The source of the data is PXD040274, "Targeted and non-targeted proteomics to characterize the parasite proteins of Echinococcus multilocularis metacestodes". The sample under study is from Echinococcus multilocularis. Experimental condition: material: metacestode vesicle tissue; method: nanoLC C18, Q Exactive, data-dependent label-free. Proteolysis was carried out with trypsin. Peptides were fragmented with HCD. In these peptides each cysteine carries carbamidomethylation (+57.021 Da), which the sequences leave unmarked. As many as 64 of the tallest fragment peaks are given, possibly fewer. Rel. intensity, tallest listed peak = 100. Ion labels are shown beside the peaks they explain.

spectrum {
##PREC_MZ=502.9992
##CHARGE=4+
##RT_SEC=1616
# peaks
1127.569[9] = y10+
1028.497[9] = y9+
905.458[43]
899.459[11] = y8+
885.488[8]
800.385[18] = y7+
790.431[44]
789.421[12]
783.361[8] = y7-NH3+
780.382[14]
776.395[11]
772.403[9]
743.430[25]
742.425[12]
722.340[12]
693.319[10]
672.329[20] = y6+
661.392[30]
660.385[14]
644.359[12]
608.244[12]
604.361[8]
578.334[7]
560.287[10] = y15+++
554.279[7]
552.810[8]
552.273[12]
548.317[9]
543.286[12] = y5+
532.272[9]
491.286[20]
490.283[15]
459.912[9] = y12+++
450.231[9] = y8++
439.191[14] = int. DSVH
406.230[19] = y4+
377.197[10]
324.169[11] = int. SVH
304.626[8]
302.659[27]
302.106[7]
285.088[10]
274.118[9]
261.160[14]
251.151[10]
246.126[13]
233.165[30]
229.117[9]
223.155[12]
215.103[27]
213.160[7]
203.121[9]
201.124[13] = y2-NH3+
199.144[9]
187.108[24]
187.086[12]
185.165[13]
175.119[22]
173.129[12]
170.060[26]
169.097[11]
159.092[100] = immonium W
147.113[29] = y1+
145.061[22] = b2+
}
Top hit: GSWDSVHIVEVQEHSTAK (prob. 0.99)
Modified residues: none; Formula: C87H133N25O30; Calculated mass: 2007.9650 Da; Precursor error: +1.3 ppm; Explained intensity: 32%; Measured neutral mass: 2007.968 Da; Order not fixed by the main ion series: G1-S2, D4-V6, H7-I8, S15-A17